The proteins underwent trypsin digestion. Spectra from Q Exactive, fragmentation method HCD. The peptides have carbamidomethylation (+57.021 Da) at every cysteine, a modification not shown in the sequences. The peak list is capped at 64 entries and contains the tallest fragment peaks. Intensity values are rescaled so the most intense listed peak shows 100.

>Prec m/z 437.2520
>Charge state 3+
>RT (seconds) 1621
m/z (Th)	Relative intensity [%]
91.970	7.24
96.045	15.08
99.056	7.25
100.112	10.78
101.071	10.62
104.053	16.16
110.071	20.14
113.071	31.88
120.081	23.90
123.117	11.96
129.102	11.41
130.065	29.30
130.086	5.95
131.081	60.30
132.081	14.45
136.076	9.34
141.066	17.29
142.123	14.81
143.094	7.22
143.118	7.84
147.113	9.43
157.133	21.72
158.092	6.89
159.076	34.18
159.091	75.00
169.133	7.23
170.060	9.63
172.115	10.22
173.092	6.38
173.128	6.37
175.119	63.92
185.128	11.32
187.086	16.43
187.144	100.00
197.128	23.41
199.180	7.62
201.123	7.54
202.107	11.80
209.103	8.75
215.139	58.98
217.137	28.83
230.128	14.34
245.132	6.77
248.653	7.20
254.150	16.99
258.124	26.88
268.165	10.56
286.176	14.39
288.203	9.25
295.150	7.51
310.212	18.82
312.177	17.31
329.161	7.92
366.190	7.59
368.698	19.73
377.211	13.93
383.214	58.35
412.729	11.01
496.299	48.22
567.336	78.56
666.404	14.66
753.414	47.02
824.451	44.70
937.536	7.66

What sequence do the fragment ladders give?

Precursor m/z = 437.2520, charge = 3+, neutral mass = 1308.734 Da.

The y ions, taken from the C-terminus, build up from water plus a proton (19.018):
y1 175.119: +156.101 = R
y2 312.177: +137.058 = H
y3 383.214: +71.037 = A
y4 496.299: +113.085 = L/I
y5 567.336: +71.037 = A
y6 753.414: +186.078 = W
y7 824.451: +71.037 = A
y8 937.536: +113.085 = L/I
The gap from the last y ion to the whole peptide (MH+) is 372.21, which corresponds to a gap (residues unknown)

Combined: [372.21]LAWALAHR. These steps give only the mass of each gap. I and L are not distinguished.

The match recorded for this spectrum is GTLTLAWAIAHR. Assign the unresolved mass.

372.21 = GTLT (calculated 372.201)
Whole peptide: calculated 1308.730 Da, measured 1308.734.

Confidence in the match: 0.99
Marked peaks: 175.119: y1, 312.177: y2, 383.214: y3, 496.299: y4, 248.653: y4^2, 567.336: y5, 753.414: y6, 377.211: y6^2, 824.451: y7, 412.729: y7^2, 937.536: y8, 159.076: b2, 158.092: y1-NH3, 295.150: y2-NH3, 366.190: y3-NH3, 368.698: y6-NH3^2, 141.066: b2-H2O, 254.150: b3-H2O, 131.081: a2, 157.133: int(LA-CO), 185.128: int(LA), 187.144: int(TL-CO), 197.128: int(TL-H2O), 209.103: int(AH), 215.139: int(TL), 230.128: int(AW-CO), 258.124: int(AW), 268.165: int(TLA-H2O), 286.176: int(TLA), 329.161: int(AWA), 110.071: H immonium, 159.091: W immonium